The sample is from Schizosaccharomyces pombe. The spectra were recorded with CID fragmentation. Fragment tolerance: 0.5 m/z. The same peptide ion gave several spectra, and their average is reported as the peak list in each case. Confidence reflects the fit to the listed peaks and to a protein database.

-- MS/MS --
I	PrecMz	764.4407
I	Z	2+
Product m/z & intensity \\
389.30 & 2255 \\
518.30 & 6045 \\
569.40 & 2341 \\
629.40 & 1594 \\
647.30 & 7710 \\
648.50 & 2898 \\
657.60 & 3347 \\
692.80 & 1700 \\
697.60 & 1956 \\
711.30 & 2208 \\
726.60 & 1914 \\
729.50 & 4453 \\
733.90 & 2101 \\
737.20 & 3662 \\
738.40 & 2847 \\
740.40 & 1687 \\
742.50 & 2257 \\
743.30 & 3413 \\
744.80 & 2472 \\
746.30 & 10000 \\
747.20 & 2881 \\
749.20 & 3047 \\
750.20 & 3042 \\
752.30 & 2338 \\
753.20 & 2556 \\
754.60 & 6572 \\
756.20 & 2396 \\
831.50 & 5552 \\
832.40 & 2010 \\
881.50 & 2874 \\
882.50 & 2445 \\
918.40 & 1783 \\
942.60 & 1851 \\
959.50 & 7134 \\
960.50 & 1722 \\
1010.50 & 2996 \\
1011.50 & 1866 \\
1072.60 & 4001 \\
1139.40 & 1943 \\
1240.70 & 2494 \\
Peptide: LTQLLQALEETLR
Posterior probability: 0.99
PTMs: none | Molecular formula: C67H118N18O22 | Calculated monoisotopic mass: 1526.8668 Da | Cleavages seen: 8 of 12 | Taxon: Schizosaccharomyces pombe | Order not fixed by the main ion series: L1-T2, Q3-L4, A7-L8, L12-R13
Labelled peaks: 647.30 [y5+], 959.50 [y8+], 518.30 [y4+], 831.50 [y7+], 1072.60 [y9+], 657.60 [y11++], 1010.50 [b9+], 881.50 [b8+], 1240.70 [b11+], 569.40 [b5+], 742.50 [y6-H2O+], 389.30 [y3+], 832.40 [y7+ 13C], 1011.50 [b9+ 13C], 960.50 [y8+ 13C], 629.40 [y5-H2O+]